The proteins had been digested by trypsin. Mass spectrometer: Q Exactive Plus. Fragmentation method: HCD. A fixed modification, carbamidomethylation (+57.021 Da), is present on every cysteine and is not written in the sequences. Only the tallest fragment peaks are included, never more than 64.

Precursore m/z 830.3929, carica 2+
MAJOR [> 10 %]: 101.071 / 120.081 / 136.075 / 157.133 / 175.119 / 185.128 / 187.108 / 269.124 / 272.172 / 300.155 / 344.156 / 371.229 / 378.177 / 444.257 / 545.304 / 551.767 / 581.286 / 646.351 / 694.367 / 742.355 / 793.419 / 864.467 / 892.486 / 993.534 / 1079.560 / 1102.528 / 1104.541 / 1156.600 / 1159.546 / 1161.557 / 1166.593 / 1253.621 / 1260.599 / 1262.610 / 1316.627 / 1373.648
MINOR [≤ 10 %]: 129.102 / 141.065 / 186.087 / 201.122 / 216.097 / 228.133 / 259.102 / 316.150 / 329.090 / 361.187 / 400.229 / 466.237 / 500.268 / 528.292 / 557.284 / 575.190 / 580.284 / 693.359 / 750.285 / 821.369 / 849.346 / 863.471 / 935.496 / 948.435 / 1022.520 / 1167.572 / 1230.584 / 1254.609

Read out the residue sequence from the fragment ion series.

The 2+ precursor ion, m/z 830.3929, has neutral mass 1658.771 Da.

y ions: C-terminus first, starting mass water plus a proton (19.018):
y1 175.119: +156.101 = R
y? 444.257: +269.138 = unidentified residues
y? 545.304: +101.047 = T
y? 646.351: +101.047 = T
y? 793.419: +147.068 = F
y? 892.486: +99.067 = V
y? 993.534: +101.048 = T
y? 1156.600: +163.066 = Y
y? 1316.627: +160.027 = C(+57.02)
y? 1373.648: +57.021 = G
Taking the last y ion from MH+ leaves 286.13 = unidentified residues

The steps fix [286.13 Da]GCYTVFTT[269.138 Da]R, where a mass stands for residues that they leave open.

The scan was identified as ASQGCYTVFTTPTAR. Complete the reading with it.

286.13 = ASQ (calculated 286.128)
269.138 = PTA (calculated 269.138)
Its calculated mass is 1658.772 Da, and the precursor gives 1658.771.

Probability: 0.99
Fragment assignments: 793.419: y7, 993.534: y9, 444.257: y4, 1156.600: y10, 300.155: int(TTP), 1373.648: y12, 892.486: y8, 646.351: y6, 101.071: Q immonium, 545.304: y5, 175.119: y1, 1316.627: y11, 742.355: y13-H2O^2, 120.081: F immonium, 269.124: b3-H2O, 344.156: b4, 136.075: Y immonium, 849.346: b8-H2O, 201.122: int(TV), 141.065: b2-H2O, 186.087: int(QG), 750.285: b7-H2O, 216.097: int(SQ)